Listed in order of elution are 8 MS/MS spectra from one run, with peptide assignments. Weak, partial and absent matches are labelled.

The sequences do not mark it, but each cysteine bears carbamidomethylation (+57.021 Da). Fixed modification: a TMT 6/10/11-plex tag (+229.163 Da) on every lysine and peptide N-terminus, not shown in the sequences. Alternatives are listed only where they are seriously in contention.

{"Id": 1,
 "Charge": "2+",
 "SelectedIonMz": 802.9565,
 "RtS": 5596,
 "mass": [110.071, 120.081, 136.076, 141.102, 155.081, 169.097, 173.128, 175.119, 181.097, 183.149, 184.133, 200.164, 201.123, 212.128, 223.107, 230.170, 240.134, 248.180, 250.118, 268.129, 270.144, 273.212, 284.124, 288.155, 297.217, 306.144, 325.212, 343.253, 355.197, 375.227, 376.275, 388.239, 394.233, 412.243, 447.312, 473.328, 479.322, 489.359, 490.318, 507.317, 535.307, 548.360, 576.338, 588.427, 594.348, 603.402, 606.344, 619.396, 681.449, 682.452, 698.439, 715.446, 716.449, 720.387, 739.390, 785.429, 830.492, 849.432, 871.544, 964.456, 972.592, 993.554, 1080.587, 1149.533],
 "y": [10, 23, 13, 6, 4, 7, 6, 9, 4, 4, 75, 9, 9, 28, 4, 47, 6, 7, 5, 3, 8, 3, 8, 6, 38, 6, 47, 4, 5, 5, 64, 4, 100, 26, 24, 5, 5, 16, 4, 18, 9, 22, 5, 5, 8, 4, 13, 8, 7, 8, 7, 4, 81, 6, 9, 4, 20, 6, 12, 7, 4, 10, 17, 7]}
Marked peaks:
175.119 → y1+ +R
343.253 → b1+ +I
490.318 → b2+ +F
720.387 → b4+ +DD
849.432 → b5+ +E
120.081 → immonium F
230.170 → intact tag
Peptide candidates:
1) IFDDEPTIIRR selected as M+1 0.30
2) LRRATSEGESLR selected as M+1 0.10
The evidence is split between these peptides.

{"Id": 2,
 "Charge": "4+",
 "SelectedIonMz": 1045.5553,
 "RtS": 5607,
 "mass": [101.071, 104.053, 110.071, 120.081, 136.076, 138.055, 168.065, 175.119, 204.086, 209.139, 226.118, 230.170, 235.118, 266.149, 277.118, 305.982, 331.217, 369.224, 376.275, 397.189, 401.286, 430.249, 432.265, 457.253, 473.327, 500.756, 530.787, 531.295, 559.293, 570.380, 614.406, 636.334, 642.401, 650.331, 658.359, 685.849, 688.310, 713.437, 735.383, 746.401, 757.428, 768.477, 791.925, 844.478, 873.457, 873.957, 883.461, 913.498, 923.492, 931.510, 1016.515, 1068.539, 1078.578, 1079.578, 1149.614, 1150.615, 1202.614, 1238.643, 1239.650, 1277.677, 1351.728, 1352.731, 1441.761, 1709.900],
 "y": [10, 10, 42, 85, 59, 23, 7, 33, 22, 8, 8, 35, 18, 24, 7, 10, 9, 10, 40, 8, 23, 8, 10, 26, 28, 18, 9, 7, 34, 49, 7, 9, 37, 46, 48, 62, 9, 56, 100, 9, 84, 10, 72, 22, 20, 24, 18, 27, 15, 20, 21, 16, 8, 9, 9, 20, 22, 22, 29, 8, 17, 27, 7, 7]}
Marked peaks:
1202.614 → y10+
1016.515 → y18++
500.756 → b6++
650.331 → b9++ +VAE
685.849 → b10++ +A
735.383 → b11++ +V
791.925 → b12++ +I
873.457 → b13++ +Y
101.071 → immonium Q
104.053 → immonium M
110.071 → immonium H
136.076 → immonium Y
230.170 → intact tag
873.957 → b13++ 13C
Peptide candidates:
1) CLRPEDVAEAVIYVLSTPPHVQVGDIQMRPTEQVT selected as M+2 0.90
Elemental formula: C180[13C]4H299N48[15N]O57S2
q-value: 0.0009

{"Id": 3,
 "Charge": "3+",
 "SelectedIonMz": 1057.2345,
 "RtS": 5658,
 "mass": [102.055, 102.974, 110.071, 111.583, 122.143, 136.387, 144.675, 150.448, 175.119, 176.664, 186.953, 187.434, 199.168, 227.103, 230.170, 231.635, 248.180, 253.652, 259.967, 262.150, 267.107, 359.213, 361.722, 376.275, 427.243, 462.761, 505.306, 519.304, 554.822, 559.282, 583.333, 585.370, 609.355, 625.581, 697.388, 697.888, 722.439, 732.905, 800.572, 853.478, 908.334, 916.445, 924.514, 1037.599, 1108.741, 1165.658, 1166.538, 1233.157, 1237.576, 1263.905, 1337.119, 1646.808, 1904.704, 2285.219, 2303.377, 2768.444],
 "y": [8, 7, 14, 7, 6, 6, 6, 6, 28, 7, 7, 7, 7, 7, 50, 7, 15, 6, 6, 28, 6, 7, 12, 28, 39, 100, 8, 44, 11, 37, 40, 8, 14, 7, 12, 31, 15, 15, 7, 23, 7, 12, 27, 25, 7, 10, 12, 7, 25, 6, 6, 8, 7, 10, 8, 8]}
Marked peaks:
175.119 → y1+ +R
262.150 → y2+ +S
559.282 → y5+ +PAE
916.445 → y8+ +TQQ
1166.538 → y10+ +SY
1237.576 → y11+ +A
359.213 → b1+ +E
609.355 → b3+ +HL
722.439 → b4+ +L
361.722 → b4++
853.478 → b5+ +M
427.243 → b5++
924.514 → b6+ +A
462.761 → b6++
1037.599 → b7+ +L
519.304 → b7++
554.822 → b8++ +A
1165.658 → b9+ +G
583.333 → b9++
697.388 → b11++ +ID
732.905 → b12++ +A
1233.157 → b21-NH3++
102.055 → immonium E
110.071 → immonium H
230.170 → intact tag
697.888 → b11++ 13C
Peptide candidates:
1) EHLLMALAGIDALLIQASYTQQPAESR selected as M+1 0.90
2) EHLLMALAGIDALLIQ(deam)ASYTQQPAESR 0.10
A deamidated peptide is hard to tell from a heavier isotope of the unmodified one.
Elemental formula: C137[13C]4H231N36[15N]O43S
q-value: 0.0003

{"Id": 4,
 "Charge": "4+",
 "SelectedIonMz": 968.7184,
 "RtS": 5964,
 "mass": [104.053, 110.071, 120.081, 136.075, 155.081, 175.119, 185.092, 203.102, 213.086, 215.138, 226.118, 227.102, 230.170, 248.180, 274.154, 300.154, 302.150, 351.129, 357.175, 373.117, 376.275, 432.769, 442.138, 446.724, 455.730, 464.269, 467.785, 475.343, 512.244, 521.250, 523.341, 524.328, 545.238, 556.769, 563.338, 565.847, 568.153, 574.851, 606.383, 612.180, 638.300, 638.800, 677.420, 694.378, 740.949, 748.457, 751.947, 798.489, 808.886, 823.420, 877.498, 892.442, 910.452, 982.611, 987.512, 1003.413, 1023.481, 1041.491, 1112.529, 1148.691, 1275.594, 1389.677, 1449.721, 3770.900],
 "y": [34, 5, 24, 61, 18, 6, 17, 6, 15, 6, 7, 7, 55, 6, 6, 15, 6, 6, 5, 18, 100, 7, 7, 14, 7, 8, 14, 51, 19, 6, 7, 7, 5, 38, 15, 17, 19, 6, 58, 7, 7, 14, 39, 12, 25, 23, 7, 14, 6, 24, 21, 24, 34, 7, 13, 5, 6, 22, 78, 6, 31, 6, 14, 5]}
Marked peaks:
376.275 → y1+ +K
475.343 → y2+ +V
606.383 → y3+ +M
677.420 → y4+ +A
748.457 → y5+ +A
877.498 → y6+ +E
1449.721 → y11+
464.269 → b2+ +AY
563.338 → b3+ +V
694.378 → b4+ +M
823.420 → b5+ +E
910.452 → b6+ +S
1041.491 → b7+ +M
1112.529 → b8+ +A
1275.594 → b9+ +Y
892.442 → b6-H2O+
1023.481 → b7-H2O+
155.081 → internal-PG
185.092 → internal-PD-CO
213.086 → internal-PD
215.138 → internal-LT
226.118 → internal-QP
302.150 → internal-PGF
357.175 → internal-LDQ
373.117 → internal-PDC
104.053 → immonium M
120.081 → immonium F
136.075 → immonium Y
230.170 → intact tag
Peptide candidates:
1) AYVMESMAYLTSGMLDQPGFPDCSIEAAMVK selected as M+1 0.90
2) AYVMESMAYLTSGMLDQ(deam)PGFPDCSIEAAMVK 0.05
A deamidated peptide is hard to tell from a heavier isotope of the unmodified one.
Elemental formula: C164[13C]8H270N36[15N]2O52S5
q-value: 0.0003

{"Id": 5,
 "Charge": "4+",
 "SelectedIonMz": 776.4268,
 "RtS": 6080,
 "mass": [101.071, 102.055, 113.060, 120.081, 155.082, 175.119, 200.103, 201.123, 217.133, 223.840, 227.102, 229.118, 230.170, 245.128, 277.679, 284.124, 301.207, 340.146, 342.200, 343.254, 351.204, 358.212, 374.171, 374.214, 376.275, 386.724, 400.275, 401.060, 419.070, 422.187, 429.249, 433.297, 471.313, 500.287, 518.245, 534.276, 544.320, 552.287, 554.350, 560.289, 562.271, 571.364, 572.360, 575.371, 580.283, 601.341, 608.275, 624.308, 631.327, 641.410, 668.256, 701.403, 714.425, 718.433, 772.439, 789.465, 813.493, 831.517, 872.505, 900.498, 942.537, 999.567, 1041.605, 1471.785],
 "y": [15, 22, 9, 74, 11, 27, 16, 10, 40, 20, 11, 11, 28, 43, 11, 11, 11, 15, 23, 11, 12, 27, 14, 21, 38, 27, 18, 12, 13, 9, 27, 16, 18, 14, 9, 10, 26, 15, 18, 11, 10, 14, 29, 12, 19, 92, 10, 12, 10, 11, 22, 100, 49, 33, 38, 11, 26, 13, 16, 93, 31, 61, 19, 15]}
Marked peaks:
175.119 → y1+ +R
374.214 → y4+ +GAA
544.320 → y6+ +GL
601.341 → y7+ +G
714.425 → y8+ +I
813.493 → y9+ +V
942.537 → y10+ +E
1041.605 → y11+ +V
1471.785 → y15+
301.207 → b1+ +A
400.275 → b2+ +V
471.313 → b3+ +A
572.360 → b4+ +T
701.403 → b5+ +E
772.439 → b6+ +A
900.498 → b7+ +Q
999.567 → b8+ +V
554.350 → b4-H2O+
872.505 → a7+
155.082 → internal-GP
200.103 → internal-AQ
201.123 → internal-VE-CO
217.133 → internal-PF-CO
227.102 → internal-PE
229.118 → internal-VE
245.128 → internal-PF
284.124 → internal-GPE
342.200 → internal-EVI
358.212 → internal-PFL
374.171 → internal-PEF
429.249 → internal-PFLA
560.289 → internal-PFLAM
631.327 → internal-PFLAMA
101.071 → immonium Q
102.055 → immonium E
120.081 → immonium F
230.170 → intact tag
Peptide candidates:
1) AVATEAQVPFLAMAGPEFVEVIGGLGAAR selected as M+2 0.99
Elemental formula: C138[13C]4H227N34[15N]O40S
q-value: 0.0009

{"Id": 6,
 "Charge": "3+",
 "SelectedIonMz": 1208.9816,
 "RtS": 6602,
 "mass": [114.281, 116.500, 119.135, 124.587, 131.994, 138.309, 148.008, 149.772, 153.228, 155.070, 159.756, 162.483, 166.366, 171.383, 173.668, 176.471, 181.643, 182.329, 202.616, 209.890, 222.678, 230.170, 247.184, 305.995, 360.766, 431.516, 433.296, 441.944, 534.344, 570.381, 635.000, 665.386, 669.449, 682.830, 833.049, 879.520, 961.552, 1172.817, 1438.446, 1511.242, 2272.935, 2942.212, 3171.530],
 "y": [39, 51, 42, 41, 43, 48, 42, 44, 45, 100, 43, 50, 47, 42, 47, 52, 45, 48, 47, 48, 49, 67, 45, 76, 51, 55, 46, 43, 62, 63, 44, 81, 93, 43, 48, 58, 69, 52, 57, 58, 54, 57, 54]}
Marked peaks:
433.296 → y2+ +GK
534.344 → y3+ +T
665.386 → y4+ +M
879.520 → y6+ +TL
570.381 → b4+
669.449 → b5+ +V
961.552 → b7+ +YE
230.170 → intact tag
Peptide candidates:
1) GLGLVYELGNEQDQQELVSTLVETLMTGK selected as M+2 0.60
2) GLGLVYELGN(deam)EQDQQELVSTLVETLMTGK selected as M+1 0.20
A deamidated peptide is hard to tell from a heavier isotope of the unmodified one.

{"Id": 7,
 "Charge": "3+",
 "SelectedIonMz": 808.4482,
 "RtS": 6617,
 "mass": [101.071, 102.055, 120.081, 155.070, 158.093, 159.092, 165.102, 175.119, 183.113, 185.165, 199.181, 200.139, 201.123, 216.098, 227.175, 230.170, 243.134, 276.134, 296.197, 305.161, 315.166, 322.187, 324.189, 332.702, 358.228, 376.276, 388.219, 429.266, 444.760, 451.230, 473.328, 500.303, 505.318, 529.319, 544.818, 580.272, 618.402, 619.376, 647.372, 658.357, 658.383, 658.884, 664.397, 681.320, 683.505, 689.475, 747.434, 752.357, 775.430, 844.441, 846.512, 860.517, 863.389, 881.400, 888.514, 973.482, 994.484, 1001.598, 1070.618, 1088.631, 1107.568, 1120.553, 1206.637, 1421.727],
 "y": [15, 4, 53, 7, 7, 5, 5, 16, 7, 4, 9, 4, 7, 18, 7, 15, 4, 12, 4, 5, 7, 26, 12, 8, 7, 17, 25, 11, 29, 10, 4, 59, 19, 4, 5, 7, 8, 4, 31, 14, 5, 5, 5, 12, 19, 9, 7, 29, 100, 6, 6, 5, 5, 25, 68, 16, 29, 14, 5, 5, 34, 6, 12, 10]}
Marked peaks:
175.119 → y1+ +R
322.187 → y2+ +F
451.230 → y3+ +E
580.272 → y4+ +E
681.320 → y5+ +T
752.357 → y6+ +A
881.400 → y7+ +E
994.484 → y8+ +L
1107.568 → y9+ +I
1206.637 → y10+ +V
1421.727 → y12+ +SQ
358.228 → b1+ +Q
429.266 → b2+ +A
500.303 → b3+ +A
647.372 → b4+ +F
775.430 → b5+ +Q
888.514 → b6+ +L
1001.598 → b7+ +I
1088.631 → b8+ +S
158.093 → y1-NH3+
305.161 → y2-NH3+
863.389 → y7-H2O+
1070.618 → b8-H2O+
619.376 → a4+
747.434 → a5+
860.517 → a6+
183.113 → internal-IS-H2O
199.181 → internal-LI-CO
201.123 → internal-IS
216.098 → internal-SQ
227.175 → internal-LI
243.134 → internal-LE
276.134 → internal-FQ
315.166 → internal-SQV
101.071 → immonium Q
102.055 → immonium E
120.081 → immonium F
230.170 → intact tag
Peptide candidates:
1) QAAFQLISQVILEATEEFR selected as M+1 0.99
Elemental formula: C107[13C]4H177N26[15N]O33
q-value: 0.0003

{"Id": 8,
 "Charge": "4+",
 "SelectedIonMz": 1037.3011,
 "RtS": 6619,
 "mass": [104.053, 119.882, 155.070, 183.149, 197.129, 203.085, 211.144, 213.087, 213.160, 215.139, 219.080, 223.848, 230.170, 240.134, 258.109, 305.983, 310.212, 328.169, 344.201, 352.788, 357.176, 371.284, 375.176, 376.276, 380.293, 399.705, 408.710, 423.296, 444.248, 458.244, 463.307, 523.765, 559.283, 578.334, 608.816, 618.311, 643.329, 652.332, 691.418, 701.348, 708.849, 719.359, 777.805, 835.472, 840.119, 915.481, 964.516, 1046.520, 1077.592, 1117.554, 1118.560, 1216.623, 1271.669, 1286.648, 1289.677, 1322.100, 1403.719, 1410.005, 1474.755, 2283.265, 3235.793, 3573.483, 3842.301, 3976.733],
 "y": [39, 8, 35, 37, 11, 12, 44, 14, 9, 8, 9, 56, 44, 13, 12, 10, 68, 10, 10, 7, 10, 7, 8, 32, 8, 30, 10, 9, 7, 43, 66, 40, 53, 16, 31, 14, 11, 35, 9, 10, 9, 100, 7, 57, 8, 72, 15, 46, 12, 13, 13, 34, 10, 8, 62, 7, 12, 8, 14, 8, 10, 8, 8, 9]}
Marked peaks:
376.276 → y1+ +K
463.307 → y2+ +S
578.334 → y3+ +D
691.418 → y4+ +L
835.472 → y6+ +GS
964.516 → y7+ +E
1077.592 → y8+ +L
1289.677 → y10+ +PD
1403.719 → y11+ +N
1474.755 → y12+ +A
618.311 → b3+ +DCL
719.359 → b4+ +T
915.481 → b6+ +PV
1046.520 → b7+ +M
1117.554 → b8+ +A
1216.623 → b9+ +V
1271.669 → y10-H2O+
701.348 → b4-H2O+
183.149 → internal-PI-CO
197.129 → internal-PV
203.085 → internal-MA
211.144 → internal-PI
213.087 → internal-PD
213.160 → internal-IV
215.139 → internal-LT
219.080 → internal-SM
258.109 → internal-QE
310.212 → internal-VPI
328.169 → internal-PVM
344.201 → internal-VIM
357.176 → internal-QEV
423.296 → internal-PIVI
104.053 → immonium M
230.170 → intact tag
1118.560 → b8+ 13C
Peptide candidates:
1) DCLTPVMAVSMLTLQEVPIVIMANPDLEGSLDSK selected as M+1 0.90
Elemental formula: C175[13C]8H308N40[15N]2O57S4
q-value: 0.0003

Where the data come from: The material is from Mus musculus. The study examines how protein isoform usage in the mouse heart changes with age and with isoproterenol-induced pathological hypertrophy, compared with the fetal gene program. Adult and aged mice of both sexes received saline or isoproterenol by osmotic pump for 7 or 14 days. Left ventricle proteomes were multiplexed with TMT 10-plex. Experimental condition: strain: C57BL/6J; material: heart left ventricle. The peptides come from proteins digested with trypsin. Instrument and fragmentation method: Q Exactive, HCD.